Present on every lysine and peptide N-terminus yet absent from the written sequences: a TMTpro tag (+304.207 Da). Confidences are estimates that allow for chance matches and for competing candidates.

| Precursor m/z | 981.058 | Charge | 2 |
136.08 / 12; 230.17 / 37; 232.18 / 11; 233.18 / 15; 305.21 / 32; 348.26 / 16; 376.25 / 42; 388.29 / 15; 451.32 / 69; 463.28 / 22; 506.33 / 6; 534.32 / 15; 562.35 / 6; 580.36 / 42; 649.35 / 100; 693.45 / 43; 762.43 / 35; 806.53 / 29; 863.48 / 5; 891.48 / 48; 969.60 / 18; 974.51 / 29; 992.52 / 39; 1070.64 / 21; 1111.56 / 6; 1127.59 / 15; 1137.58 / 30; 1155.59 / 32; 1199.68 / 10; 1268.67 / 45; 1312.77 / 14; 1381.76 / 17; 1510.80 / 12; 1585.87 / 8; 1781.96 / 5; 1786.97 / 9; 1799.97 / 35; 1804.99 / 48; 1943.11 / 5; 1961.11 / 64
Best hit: ASADIETYLLEK (very high, 99%)
Modifications: only the fixed ones
Calculated monoisotopic mass: 1960.1014 Da
Share of listed intensity explained: 82%
Bond coverage: 11 of 11
Neutral mass: 1960.101 Da
Stretches of unproven order: none
Assignments:
136.08 / 12 [imm Y]; 230.17 / 37 [none]; 232.18 / 11 [none]; 233.18 / 15 [none]; 305.21 / 32 [intact tag]; 348.26 / 16 [a1+]; 376.25 / 42 [b1+]; 388.29 / 15 [none]; 451.32 / 69 [y1+]; 463.28 / 22 [b2+]; 506.33 / 6 [a3+]; 534.32 / 15 [b3+]; 562.35 / 6 [y2-H2O+]; 580.36 / 42 [y2+]; 649.35 / 100 [b4+]; 693.45 / 43 [y3+]; 762.43 / 35 [b5+]; 806.53 / 29 [y4+]; 863.48 / 5 [a6+]; 891.48 / 48 [b6+]; 969.60 / 18 [y5+]; 974.51 / 29 [b7-H2O+]; 992.52 / 39 [b7+]; 1070.64 / 21 [y6+]; 1111.56 / 6 [none]; 1127.59 / 15 [a8+]; 1137.58 / 30 [b8-H2O+]; 1155.59 / 32 [b8+]; 1199.68 / 10 [y7+]; 1268.67 / 45 [b9+]; 1312.77 / 14 [y8+]; 1381.76 / 17 [b10+]; 1510.80 / 12 [b11+]; 1585.87 / 8 [y11+]; 1781.96 / 5 [none]; 1786.97 / 9 [none]; 1799.97 / 35 [none]; 1804.99 / 48 [none]; 1943.11 / 5 [none]; 1961.11 / 64 [precursor+]

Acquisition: The sample analysed here came from Homo sapiens. The protease here was trypsin. The mass spectrometer used for acquisition was Q Exactive HF-X. Note that fragments of known charge are reported as if singly charged.